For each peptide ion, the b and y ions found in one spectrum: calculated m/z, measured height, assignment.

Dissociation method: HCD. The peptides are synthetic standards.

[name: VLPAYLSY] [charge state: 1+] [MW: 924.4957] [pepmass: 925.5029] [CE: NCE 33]
|| peak_mz || Abund || label ||
|| 182.08 || 6 || y(1) ||
|| 213.16 || 28 || b(2) ||
|| 269.11 || 44 || y(2) ||
|| 310.21 || 23 || b(3) ||
|| 381.25 || 38 || b(4) ||
|| 382.20 || 8 || y(3) ||
|| 544.31 || 93 || b(5) ||
|| 545.26 || 10 || y(4) ||
|| 657.40 || 22 || b(6) ||
|| 713.35 || 100 || y(6) ||
$$$$

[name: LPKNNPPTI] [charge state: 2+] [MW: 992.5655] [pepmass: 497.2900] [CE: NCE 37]
|| peak_mz || Abund || label ||
|| 132.10 || 21 || y(1) ||
|| 211.14 || 8 || b(2) ||
|| 233.15 || 19 || y(2) ||
|| 284.17 || 2 || b(5)(2+) ||
|| 330.20 || 34 || y(3) ||
|| 332.69 || 12 || b(6)(2+) ||
|| 339.24 || 5 || b(3) ||
|| 381.22 || 4 || b(7)(2+) ||
|| 427.26 || 100 || y(4) ||
|| 431.74 || 16 || b(8)(2+) ||
|| 440.75 || 11 || y(8)(2+) ||
|| 453.28 || 5 || b(4) ||
|| 541.30 || 4 || y(5) ||
|| 567.32 || 42 || b(5) ||
|| 664.38 || 23 || b(6) ||
|| 783.44 || 14 || y(7) ||
|| 862.48 || 8 || b(8) ||
|| 880.49 || 17 || y(8) ||
$$$$

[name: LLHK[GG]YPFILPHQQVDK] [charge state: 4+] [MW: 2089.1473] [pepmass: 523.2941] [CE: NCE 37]
|| peak_mz || Abund || label ||
|| 147.11 || 19 || y(1) ||
|| 227.18 || 7 || b(2) ||
|| 262.14 || 14 || y(2) ||
|| 361.21 || 5 || y(3) ||
|| 364.23 || 28 || b(3) ||
|| 377.70 || 21 || y(6)(2+) ||
|| 385.22 || 6 || b(5)(2+) ||
|| 426.22 || 45 || y(7)(2+) ||
|| 441.25 || 5 || y(11)(3+) ||
|| 482.76 || 9 || y(8)(2+) ||
|| 489.27 || 9 || y(4) ||
|| 606.37 || 6 || b(4) ||
|| 612.84 || 4 || y(10)(2+) ||
|| 617.33 || 22 || y(5) ||
|| 661.37 || 7 || y(11)(2+) ||
|| 754.38 || 28 || y(6) ||
|| 769.44 || 10 || b(5) ||
|| 851.44 || 100 || y(7) ||
|| 964.52 || 18 || y(8) ||
|| 1013.56 || 4 || b(7) ||
|| 1077.61 || 7 || y(9) ||
|| 1224.67 || 4 || y(10) ||
$$$$

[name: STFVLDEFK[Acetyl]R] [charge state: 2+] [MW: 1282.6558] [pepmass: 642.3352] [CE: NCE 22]
|| peak_mz || Abund || label ||
|| 175.12 || 12 || y(1) ||
|| 189.09 || 10 || b(2) ||
|| 336.16 || 36 || b(3) ||
|| 345.22 || 7 || y(2) ||
|| 425.23 || 2 || y(6)(2+) ||
|| 435.22 || 48 || b(4) ||
|| 474.76 || 3 || y(7)(2+) ||
|| 492.29 || 15 || y(3) ||
|| 548.31 || 66 || b(5) ||
|| 598.82 || 2 || y(9)(2+) ||
|| 621.34 || 17 || y(4) ||
|| 663.33 || 5 || b(6) ||
|| 736.36 || 79 || y(5) ||
|| 792.38 || 4 || b(7) ||
|| 849.45 || 100 || y(6) ||
|| 939.45 || 2 || b(8) ||
|| 948.51 || 36 || y(7) ||
|| 1095.58 || 16 || y(8) ||
|| 1109.55 || 4 || b(9) ||
$$$$

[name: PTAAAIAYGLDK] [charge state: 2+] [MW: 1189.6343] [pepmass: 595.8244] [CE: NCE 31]
|| peak_mz || Abund || label ||
|| 147.11 || 15 || y(1) ||
|| 199.11 || 93 || b(2) ||
|| 262.14 || 30 || y(2) ||
|| 270.14 || 59 || b(3) ||
|| 341.18 || 54 || b(4) ||
|| 375.22 || 10 || y(3) ||
|| 390.22 || 1 || y(7)(2+) ||
|| 412.22 || 45 || b(5) ||
|| 432.25 || 45 || y(4) ||
|| 525.30 || 14 || b(6) ||
|| 547.30 || 5 || y(11)(2+) ||
|| 595.31 || 55 || y(5) ||
|| 666.35 || 71 || y(6) ||
|| 759.40 || 2 || b(8) ||
|| 779.43 || 50 || y(7) ||
|| 816.43 || 2 || b(9) ||
|| 850.47 || 59 || y(8) ||
|| 921.50 || 52 || y(9) ||
|| 992.54 || 100 || y(10) ||
|| 1044.54 || 2 || b(11) ||
|| 1093.59 || 61 || y(11) ||
$$$$

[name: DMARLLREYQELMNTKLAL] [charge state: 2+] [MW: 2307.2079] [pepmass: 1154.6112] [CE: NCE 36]
|| peak_mz || Abund || label ||
|| 132.10 || 2 || y(1) ||
|| 247.07 || 6 || b(2) ||
|| 318.11 || 3 || b(3) ||
|| 444.32 || 11 || y(4) ||
|| 474.21 || 12 || b(4) ||
|| 545.37 || 4 || y(5) ||
|| 587.30 || 4 || b(5) ||
|| 700.38 || 8 || b(6) ||
|| 703.35 || 17 || b(11)(2+) ||
|| 759.89 || 4 || b(12)(2+) ||
|| 825.41 || 13 || b(13)(2+) ||
|| 856.48 || 7 || b(7) ||
|| 882.43 || 13 || b(14)(2+) ||
|| 932.96 || 9 || b(15)(2+) ||
|| 996.06 || 5 || y(16)(2+) ||
|| 997.00 || 100 || b(16)(2+) ||
|| 1031.58 || 13 || y(17)(2+) ||
|| 1053.55 || 21 || b(17)(2+) ||
|| 1089.06 || 29 || b(18)(2+) ||
|| 1097.10 || 69 || y(18)(2+) ||
|| 1148.59 || 7 || b(9) ||
$$$$

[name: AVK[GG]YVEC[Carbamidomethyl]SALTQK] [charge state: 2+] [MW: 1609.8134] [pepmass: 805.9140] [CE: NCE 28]
|| peak_mz || Abund || label ||
|| 147.11 || 6 || y(1) ||
|| 171.11 || 4 || b(2) ||
|| 275.17 || 7 || y(2) ||
|| 376.22 || 25 || y(3) ||
|| 413.25 || 53 || b(3) ||
|| 489.30 || 10 || y(4) ||
|| 560.34 || 6 || y(5) ||
|| 576.31 || 16 || b(4) ||
|| 647.37 || 13 || y(6) ||
|| 675.38 || 14 || b(5) ||
|| 720.86 || 100 || y(11)(2+) ||
|| 770.40 || 10 || y(12)(2+) ||
|| 804.43 || 6 || b(6) ||
|| 807.40 || 21 || y(7) ||
|| 936.45 || 62 || y(8) ||
|| 964.46 || 3 || b(7) ||
|| 1035.51 || 59 || y(9) ||
|| 1122.52 || 3 || b(9) ||
|| 1198.58 || 100 || y(10) ||
|| 1235.61 || 9 || b(10) ||
|| 1336.66 || 5 || b(11) ||
|| 1440.72 || 12 || y(11) ||
$$$$

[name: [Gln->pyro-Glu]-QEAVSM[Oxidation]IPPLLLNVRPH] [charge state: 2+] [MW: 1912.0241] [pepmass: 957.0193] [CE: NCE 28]
|| peak_mz || Abund || label ||
|| 253.13 || 3 || y(2) ||
|| 312.12 || 3 || b(3) ||
|| 409.23 || 4 || y(3) ||
|| 411.19 || 31 || b(4) ||
|| 498.22 || 8 || b(5) ||
|| 508.30 || 1 || y(4) ||
|| 529.83 || 1 || y(9)(2+) ||
|| 578.35 || 42 || y(10)(2+) ||
|| 622.34 || 5 || y(5) ||
|| 645.25 || 7 || b(6) ||
|| 735.43 || 4 || y(6) ||
|| 751.93 || 2 || y(13)(2+) ||
|| 758.34 || 3 || b(7) ||
|| 848.51 || 7 || y(7) ||
|| 1058.65 || 8 || y(9) ||
|| 1155.70 || 100 || y(10) ||
|| 1268.78 || 6 || y(11) ||
|| 1415.82 || 1 || y(12) ||
|| 1502.85 || 2 || y(13) ||
|| 1660.91 || 1 || b(15) ||
$$$$

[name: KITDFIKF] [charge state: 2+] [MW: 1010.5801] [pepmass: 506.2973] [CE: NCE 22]
|| peak_mz || Abund || label ||
|| 166.09 || 31 || y(1) ||
|| 242.19 || 17 || b(2) ||
|| 294.18 || 41 || y(2) ||
|| 343.23 || 3 || b(3) ||
|| 407.27 || 5 || y(3) ||
|| 423.76 || 10 || b(7)(2+) ||
|| 458.26 || 22 || b(4) ||
|| 554.33 || 19 || y(4) ||
|| 605.33 || 14 || b(5) ||
|| 669.36 || 5 || y(5) ||
|| 718.41 || 100 || b(6) ||
|| 770.41 || 53 || y(6) ||
|| 846.51 || 22 || b(7) ||
|| 883.49 || 32 || y(7) ||
$$$$

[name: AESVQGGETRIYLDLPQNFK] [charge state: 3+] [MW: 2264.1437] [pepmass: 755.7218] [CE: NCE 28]
|| peak_mz || Abund || label ||
|| 147.11 || 2 || y(1) ||
|| 201.09 || 37 || b(2) ||
|| 288.12 || 24 || b(3) ||
|| 294.18 || 6 || y(2) ||
|| 387.19 || 5 || b(4) ||
|| 408.22 || 2 || y(3) ||
|| 508.24 || 5 || b(10)(2+) ||
|| 515.25 || 5 || b(5) ||
|| 564.79 || 2 || b(11)(2+) ||
|| 633.34 || 33 || y(5) ||
|| 646.32 || 1 || b(12)(2+) ||
|| 702.86 || 1 || b(13)(2+) ||
|| 746.42 || 25 || y(6) ||
|| 754.42 || 8 || y(12)(2+) ||
|| 818.94 || 2 || y(13)(2+) ||
|| 847.45 || 14 || y(14)(2+) ||
|| 861.45 || 15 || y(7) ||
|| 875.96 || 100 || y(15)(2+) ||
|| 939.99 || 99 || y(16)(2+) ||
|| 974.53 || 10 || y(8) ||
|| 989.52 || 18 || y(17)(2+) ||
|| 1015.48 || 1 || b(10) ||
|| 1033.04 || 45 || y(18)(2+) ||
|| 1137.59 || 6 || y(9) ||
$$$$

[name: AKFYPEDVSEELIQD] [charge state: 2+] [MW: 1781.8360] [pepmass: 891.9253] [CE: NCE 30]
|| peak_mz || Abund || label ||
|| 134.04 || 11 || y(1) ||
|| 200.14 || 9 || b(2) ||
|| 262.10 || 100 || y(2) ||
|| 347.21 || 7 || b(3) ||
|| 375.19 || 20 || y(3) ||
|| 510.27 || 32 || b(4) ||
|| 583.77 || 5 || b(10)(2+) ||
|| 648.29 || 17 || b(11)(2+) ||
|| 704.84 || 6 || b(12)(2+) ||
|| 736.37 || 5 || b(6) ||
|| 833.39 || 3 || y(7) ||
|| 851.39 || 12 || b(7) ||
|| 950.46 || 20 || b(8) ||
|| 1037.49 || 8 || b(9) ||
|| 1166.54 || 14 || b(10) ||
|| 1273.58 || 6 || y(11) ||
|| 1295.58 || 53 || b(11) ||
|| 1408.66 || 59 || b(12) ||
|| 1521.75 || 29 || b(13) ||
$$$$

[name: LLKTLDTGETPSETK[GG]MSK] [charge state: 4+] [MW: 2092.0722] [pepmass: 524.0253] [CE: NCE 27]
|| peak_mz || Abund || label ||
|| 147.11 || 11 || y(1) ||
|| 227.18 || 23 || b(2) ||
|| 234.14 || 13 || y(2) ||
|| 304.17 || 2 || y(4)(2+) ||
|| 341.17 || 4 || y(8)(3+) ||
|| 342.72 || 11 || b(6)(2+) ||
|| 354.69 || 8 || y(5)(2+) ||
|| 365.19 || 18 || y(3) ||
|| 374.85 || 3 || y(9)(3+) ||
|| 393.24 || 5 || b(7)(2+) ||
|| 421.75 || 4 || b(8)(2+) ||
|| 456.32 || 3 || b(4) ||
|| 470.56 || 3 || y(12)(3+) ||
|| 486.27 || 10 || b(9)(2+) ||
|| 511.25 || 100 || y(8)(2+) ||
|| 536.80 || 14 || b(10)(2+) ||
|| 561.78 || 29 || y(9)(2+) ||
|| 569.40 || 5 || b(5) ||
|| 607.32 || 19 || y(4) ||
|| 622.98 || 11 || y(16)(3+) ||
|| 654.81 || 11 || y(11)(2+) ||
|| 660.67 || 15 || y(17)(3+) ||
|| 684.43 || 14 || b(6) ||
|| 705.33 || 10 || y(12)(2+) ||
|| 708.37 || 33 || y(5) ||
|| 785.48 || 4 || b(7) ||
|| 819.39 || 7 || y(14)(2+) ||
|| 837.41 || 18 || y(6) ||
|| 842.50 || 5 || b(8) ||
|| 924.45 || 21 || y(7) ||
|| 971.54 || 13 || b(9) ||
|| 1021.50 || 31 || y(8) ||
|| 1072.59 || 6 || b(10) ||
|| 1122.55 || 3 || y(9) ||
$$$$

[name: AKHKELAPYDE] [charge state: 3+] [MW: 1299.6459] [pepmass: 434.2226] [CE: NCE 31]
|| peak_mz || Abund || label ||
|| 148.06 || 100 || y(1) ||
|| 200.14 || 11 || b(2) ||
|| 263.09 || 39 || y(2) ||
|| 337.20 || 5 || b(3) ||
|| 354.21 || 6 || b(6)(2+) ||
|| 389.73 || 51 || b(7)(2+) ||
|| 438.26 || 78 || b(8)(2+) ||
|| 465.29 || 2 || b(4) ||
|| 519.79 || 27 || b(9)(2+) ||
|| 523.20 || 1 || y(4) ||
|| 577.30 || 23 || b(10)(2+) ||
|| 594.34 || 2 || b(5) ||
|| 707.42 || 6 || b(6) ||
|| 778.46 || 25 || b(7) ||
$$$$